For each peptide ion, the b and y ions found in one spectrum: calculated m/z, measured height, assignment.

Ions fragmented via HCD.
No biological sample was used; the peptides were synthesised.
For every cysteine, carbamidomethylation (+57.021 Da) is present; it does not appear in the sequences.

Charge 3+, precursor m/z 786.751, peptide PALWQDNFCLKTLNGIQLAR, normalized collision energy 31
169.097 ... 999 <b2+>
175.119 ... 165 <y1+>
246.156 ... 67 <y2+>
282.181 ... 671 <b3+>
359.240 ... 46 <y3+>
468.261 ... 163 <b4+>
487.299 ... 119 <y4+>
557.341 ... 66 <y10++>
596.319 ... 97 <b5+>
600.383 ... 40 <y5+>
613.883 ... 43 <y11++>
657.404 ... 299 <y6+>
693.898 ... 84 <y12++>
711.346 ... 103 <b6+>
737.861 ... 77 <b12++>
767.432 ... 80 <y13++>
771.447 ... 362 <y7+>
824.454 ... 206 <y14++>
881.967 ... 207 <y15++>
884.531 ... 211 <y8+>
945.996 ... 358 <y16++>
972.457 ... 71 <b8+>
985.579 ... 465 <y9+>
1039.036 ... 612 <y17++>
1095.578 ... 333 <y18++>
1113.674 ... 174 <y10+>
1131.097 ... 172 <y19++>
1226.758 ... 78 <y11+>
1386.789 ... 89 <y12+>

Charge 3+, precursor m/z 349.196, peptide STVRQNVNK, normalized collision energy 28
147.113 ... 299 <y1+>
189.087 ... 225 <b2+>
261.156 ... 330 <y2+>
360.224 ... 66 <y3+>
379.717 ... 230 <y6++>
429.251 ... 999 <y7++>
444.257 ... 25 <b4+>
474.267 ... 37 <y4+>
479.775 ... 416 <y8++>
572.315 ... 29 <b5+>
602.326 ... 22 <y5+>
686.358 ... 66 <b6+>
758.427 ... 33 <y6+>
785.426 ... 21 <b7+>

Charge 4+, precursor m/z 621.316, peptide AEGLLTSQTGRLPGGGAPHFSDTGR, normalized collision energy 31
175.119 ... 42 <y1+>
201.087 ... 475 <b2+>
258.108 ... 610 <b3+>
333.188 ... 322 <y3+>
371.193 ... 160 <b4+>
410.191 ... 114 <y7++>
419.199 ... 32 <y13+++>
448.215 ... 30 <y4+>
458.717 ... 518 <y8++>
484.277 ... 36 <b5+>
494.236 ... 26 <y9++>
508.927 ... 12 <y15+++>
522.747 ... 17 <y10++>
527.934 ... 40 <y16+++>
535.247 ... 174 <y5+>
551.257 ... 25 <y11++>
557.796 ... 10 <b11++>
561.617 ... 83 <y17+++>
579.768 ... 32 <y12++>
585.324 ... 17 <b6+>
604.303 ... 107 <y18+++>
628.294 ... 198 <y13++>
633.314 ... 502 <y19+++>
666.996 ... 999 <y20+++>
672.356 ... 9 <b7+>
682.315 ... 330 <y6+>
684.836 ... 19 <y14++>
704.691 ... 786 <y21+++>
742.386 ... 61 <y22+++>
748.397 ... 8 <b16++>
761.393 ... 305 <y23+++>
762.887 ... 11 <y15++>
791.398 ... 85 <y16++>
804.407 ... 18 <y24+++>
819.374 ... 97 <y7+>
841.922 ... 135 <y17++>
905.951 ... 99 <y18++>
916.427 ... 167 <y8+>
949.467 ... 263 <y19++>
999.991 ... 219 <y20++>
1044.486 ... 7 <y10+>
1056.533 ... 54 <y21++>
1158.529 ... 17 <y12+>
1255.581 ... 21 <y13+>

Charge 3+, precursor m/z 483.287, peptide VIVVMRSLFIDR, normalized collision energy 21
175.119 ... 9 <y1+>
213.160 ... 141 <b2+>
275.653 ... 2 <y4++>
290.146 ... 1 <y2+>
312.228 ... 20 <b3+>
349.723 ... 1 <b6++>
393.239 ... 1 <b7++>
403.230 ... 5 <y3+>
411.297 ... 3 <b4+>
449.781 ... 1 <b8++>
453.761 ... 5 <y7++>
519.282 ... 47 <y8++>
550.298 ... 16 <y4+>
568.816 ... 164 <y9++>
618.350 ... 999 <y10++>
674.892 ... 84 <y11++>
750.414 ... 4 <y6+>
785.470 ... 2 <b7+>
898.554 ... 2 <b8+>

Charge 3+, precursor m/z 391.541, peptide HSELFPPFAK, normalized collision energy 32
147.113 ... 154 <y1+>
183.113 ... 38 <y3++>
218.150 ... 293 <y2+>
225.098 ... 438 <b2+>
280.166 ... 319 <y5++>
354.141 ... 600 <b3+>
365.218 ... 244 <y3+>
462.271 ... 789 <y4+>
467.225 ... 999 <b4+>
559.324 ... 917 <y5+>
614.293 ... 198 <b5+>

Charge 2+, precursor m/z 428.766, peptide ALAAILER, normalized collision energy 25
175.119 ... 51 <y1+>
185.128 ... 435 <b2+>
256.166 ... 206 <b3+>
265.668 ... 35 <y4++>
301.187 ... 7 <y5++>
304.162 ... 40 <y2+>
327.203 ... 94 <b4+>
336.706 ... 28 <y6++>
393.248 ... 17 <y7++>
417.246 ... 200 <y3+>
440.287 ... 18 <b5+>
530.330 ... 271 <y4+>
553.371 ... 2 <b6+>
601.367 ... 364 <y5+>
672.404 ... 999 <y6+>
785.488 ... 14 <y7+>

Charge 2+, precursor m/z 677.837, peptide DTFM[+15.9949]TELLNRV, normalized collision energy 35
118.086 ... 25 <y1+>
217.082 ... 152 <b2+>
274.187 ... 100 <y2+>
364.150 ... 146 <b3+>
388.230 ... 374 <y3+>
496.266 ... 37 <y8++>
501.314 ... 407 <y4+>
511.186 ... 89 <b4+>
569.800 ... 52 <y9++>
612.233 ... 18 <b5+>
614.398 ... 531 <y5+>
741.276 ... 25 <b6+>
743.441 ... 450 <y6+>
844.489 ... 999 <y7+>
991.524 ... 315 <y8+>
1138.593 ... 71 <y9+>

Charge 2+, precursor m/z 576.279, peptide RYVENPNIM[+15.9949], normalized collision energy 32
166.053 ... 541 <y1+>
274.645 ... 8 <b4++>
279.137 ... 298 <y2+>
320.172 ... 18 <b2+>
331.666 ... 20 <b5++>
380.193 ... 26 <b6++>
393.180 ... 17 <y3+>
419.240 ... 82 <b3+>
437.214 ... 17 <b7++>
490.233 ... 163 <y4+>
493.756 ... 65 <b8++>
548.283 ... 215 <b4+>
604.276 ... 7 <y5+>
662.326 ... 999 <b5+>
759.378 ... 29 <b6+>
873.421 ... 787 <b7+>
986.505 ... 222 <b8+>

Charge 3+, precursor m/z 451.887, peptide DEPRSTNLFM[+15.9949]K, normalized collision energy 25
147.113 ... 21 <y1+>
221.112 ... 2 <y3++>
245.077 ... 151 <b2+>
277.654 ... 11 <y4++>
294.148 ... 35 <y2+>
385.199 ... 2 <y6++>
400.680 ... 4 <b7++>
441.217 ... 83 <y3+>
457.222 ... 2 <b8++>
506.766 ... 13 <y8++>
554.301 ... 48 <y4+>
555.292 ... 999 <y9++>
619.814 ... 5 <y10++>
668.344 ... 16 <y5+>
686.310 ... 9 <b6+>
769.391 ... 2 <y6+>
800.353 ... 33 <b7+>
856.423 ... 4 <y7+>
913.437 ... 4 <b8+>

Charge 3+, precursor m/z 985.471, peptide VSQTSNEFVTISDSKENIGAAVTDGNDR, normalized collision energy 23
175.119 ... 189 <y1+>
187.108 ... 109 <b2+>
315.166 ... 143 <b3+>
461.210 ... 189 <y4+>
677.285 ... 279 <y6+>
773.876 ... 140 <y15++>
776.353 ... 224 <y7+>
831.390 ... 156 <y16++>
847.390 ... 136 <y8+>
874.906 ... 668 <y17++>
918.428 ... 205 <y9+>
931.448 ... 395 <y18++>
975.449 ... 999 <y10+>
981.972 ... 834 <y19++>
1031.506 ... 495 <y20++>
1088.533 ... 163 <y11+>
1105.040 ... 376 <y21++>
1169.562 ... 141 <y22++>
1226.583 ... 590 <y23++>
1270.099 ... 623 <y24++>
1320.623 ... 402 <y25++>

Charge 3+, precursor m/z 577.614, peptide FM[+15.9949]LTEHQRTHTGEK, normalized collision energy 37
147.113 ... 366 <y1+>
276.155 ... 45 <y2+>
295.111 ... 369 <b2+>
333.177 ... 247 <y3+>
434.225 ... 390 <y4+>
478.749 ... 57 <y8++>
547.279 ... 466 <y9++>
571.283 ... 82 <y5+>
611.800 ... 227 <y10++>
662.324 ... 713 <y11++>
672.331 ... 110 <y6+>
718.866 ... 999 <y12++>
792.383 ... 148 <y13++>
828.432 ... 206 <y7+>
956.491 ... 173 <y8+>
1093.550 ... 142 <y9+>
1222.592 ... 88 <y10+>

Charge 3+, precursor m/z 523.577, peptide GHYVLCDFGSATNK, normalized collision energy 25
147.113 ... 199 <y1+>
229.113 ... 127 <b4++>
285.655 ... 125 <b5++>
358.151 ... 124 <b3+>
362.203 ... 110 <y3+>
362.685 ... 136 <y7++>
433.241 ... 136 <y4+>
457.219 ... 238 <b4+>
500.214 ... 91 <y9++>
520.273 ... 161 <y5+>
570.303 ... 350 <b5+>
577.294 ... 999 <y6+>
724.362 ... 198 <y7+>
730.334 ... 120 <b6+>
839.389 ... 239 <y8+>
845.361 ... 397 <b7+>

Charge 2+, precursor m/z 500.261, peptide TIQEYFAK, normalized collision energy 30
147.113 ... 190 <y1+>
215.139 ... 336 <b2+>
218.150 ... 118 <y2+>
343.198 ... 60 <b3+>
365.218 ... 140 <y3+>
393.195 ... 53 <y6++>
449.737 ... 33 <y7++>
472.240 ... 49 <b4+>
528.282 ... 205 <y4+>
657.324 ... 237 <y5+>
785.383 ... 999 <y6+>
898.467 ... 67 <y7+>